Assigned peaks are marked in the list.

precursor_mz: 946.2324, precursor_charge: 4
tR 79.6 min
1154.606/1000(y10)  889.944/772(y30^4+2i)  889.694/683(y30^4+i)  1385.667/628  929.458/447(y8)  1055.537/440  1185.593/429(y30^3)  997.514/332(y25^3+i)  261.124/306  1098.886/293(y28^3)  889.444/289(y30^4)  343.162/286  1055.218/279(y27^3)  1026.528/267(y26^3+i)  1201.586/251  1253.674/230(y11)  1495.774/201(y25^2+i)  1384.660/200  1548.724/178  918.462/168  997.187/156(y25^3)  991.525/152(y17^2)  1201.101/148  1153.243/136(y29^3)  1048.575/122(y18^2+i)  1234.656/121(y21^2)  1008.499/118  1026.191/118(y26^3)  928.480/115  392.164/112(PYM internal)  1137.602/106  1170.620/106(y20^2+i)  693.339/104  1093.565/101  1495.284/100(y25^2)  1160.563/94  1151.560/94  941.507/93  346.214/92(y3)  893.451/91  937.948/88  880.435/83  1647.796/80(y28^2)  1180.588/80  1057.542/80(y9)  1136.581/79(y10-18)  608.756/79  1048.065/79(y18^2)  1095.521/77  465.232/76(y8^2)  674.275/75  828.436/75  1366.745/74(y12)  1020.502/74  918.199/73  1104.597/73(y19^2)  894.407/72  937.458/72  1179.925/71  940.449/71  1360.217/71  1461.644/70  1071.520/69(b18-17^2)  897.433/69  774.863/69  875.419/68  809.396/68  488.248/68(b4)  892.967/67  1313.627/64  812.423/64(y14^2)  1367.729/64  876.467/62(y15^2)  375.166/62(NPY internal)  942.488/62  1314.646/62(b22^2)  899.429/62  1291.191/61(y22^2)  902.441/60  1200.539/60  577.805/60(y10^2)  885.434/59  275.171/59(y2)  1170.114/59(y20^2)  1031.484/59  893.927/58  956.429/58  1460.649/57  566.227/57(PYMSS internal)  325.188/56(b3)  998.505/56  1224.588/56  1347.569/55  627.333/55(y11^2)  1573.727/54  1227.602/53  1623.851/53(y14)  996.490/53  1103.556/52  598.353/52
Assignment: INPYMSSPC[Propionamide]HIEMILTEKEQIVPKPEEEVAQK (70%) / other (30%)
Measured neutral mass: 3780.900 Da

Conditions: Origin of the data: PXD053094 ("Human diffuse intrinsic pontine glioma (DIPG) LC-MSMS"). The origin of the sample is Homo sapiens. Sample details: material: anti-Flag immunoprecipitate from whole-cell lysate; extract: Flag affinity pull-down, SDS-PAGE gel bands. The digestion used trypsin. Tandem mass spectra were obtained on Q Exactive HF by means of HCD fragmentation.